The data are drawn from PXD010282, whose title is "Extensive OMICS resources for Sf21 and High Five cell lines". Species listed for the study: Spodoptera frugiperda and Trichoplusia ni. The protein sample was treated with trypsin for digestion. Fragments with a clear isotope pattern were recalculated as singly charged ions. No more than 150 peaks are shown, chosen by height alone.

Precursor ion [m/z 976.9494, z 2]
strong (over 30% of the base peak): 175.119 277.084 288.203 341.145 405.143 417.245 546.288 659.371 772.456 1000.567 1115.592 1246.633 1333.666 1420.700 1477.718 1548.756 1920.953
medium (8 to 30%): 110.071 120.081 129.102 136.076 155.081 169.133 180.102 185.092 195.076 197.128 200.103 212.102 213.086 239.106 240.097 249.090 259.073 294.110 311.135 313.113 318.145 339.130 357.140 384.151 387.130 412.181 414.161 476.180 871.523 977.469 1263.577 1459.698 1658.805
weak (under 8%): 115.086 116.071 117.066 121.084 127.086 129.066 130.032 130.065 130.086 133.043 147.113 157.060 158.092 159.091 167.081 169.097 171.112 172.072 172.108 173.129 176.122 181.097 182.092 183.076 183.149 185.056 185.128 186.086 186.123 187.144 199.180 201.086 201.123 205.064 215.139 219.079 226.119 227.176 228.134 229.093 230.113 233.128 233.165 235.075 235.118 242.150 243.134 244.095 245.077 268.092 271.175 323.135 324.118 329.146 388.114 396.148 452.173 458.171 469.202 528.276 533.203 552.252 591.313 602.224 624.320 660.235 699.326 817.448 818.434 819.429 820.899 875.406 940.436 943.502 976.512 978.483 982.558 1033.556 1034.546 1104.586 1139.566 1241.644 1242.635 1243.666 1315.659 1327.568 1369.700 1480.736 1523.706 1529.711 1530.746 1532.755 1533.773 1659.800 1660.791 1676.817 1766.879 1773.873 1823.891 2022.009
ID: M(ox)EQAGSSMDEVLLEEIR - 0.99
Elemental formula: C79H133N21O32S2
Mass error: -1.3 ppm
Cleavages seen: 15 of 16
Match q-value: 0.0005
Measured neutral mass: 1951.884 Da
Residues whose order the peaks leave open: M1-E2
Fragment annotation: 129.066 (AG internal), 158.092 (y(1)-NH3), 172.108 (QA-CO internal), 175.119 (y(1)), 176.122 (y(1) iso1), 199.180 (LL-CO internal), 200.103 (QA internal), 213.086 (b(2)-CH4SO), 215.139 (LE-CO internal), 219.079 (SM internal), 227.176 (LL internal), 243.134 (LE internal), 245.077 (DE internal), 249.090 (a(2)), 259.073 (b(2)-H2O), 271.175 (y(2)-NH3), 277.084 (b(2)), 288.203 (y(2)), 311.135 (EQA-H2O internal), 329.146 (EQA internal), 341.145 (b(3)-CH4SO), 387.130 (b(3)-H2O), 388.114 (b(3)-NH3), 405.143 (b(3)), 412.181 (b(4)-CH4SO), 417.245 (y(3)), 458.171 (b(4)-H2O), 469.202 (b(5)-CH4SO), 476.180 (b(4)), 528.276 (y(4)-H2O), 533.203 (b(5)), 546.288 (y(4)), 602.224 (b(6)-H2O), 659.371 (y(5)), 772.456 (y(6)), 871.523 (y(7)), 982.558 (y(8)-H2O), 1000.567 (y(8)), 1115.592 (y(9)), 1246.633 (y(10)), 1315.659 (y(11)-H2O), 1333.666 (y(11)), 1420.700 (y(12)), 1459.698 (y(13)-H2O), 1477.718 (y(13)), 1530.746 (y(14)-H2O), 1548.756 (y(14)), 1658.805 (y(15)-H2O), 1659.800 (y(15)-H2O iso1), 1660.791 (y(15)-H2O iso2), 1676.817 (y(15))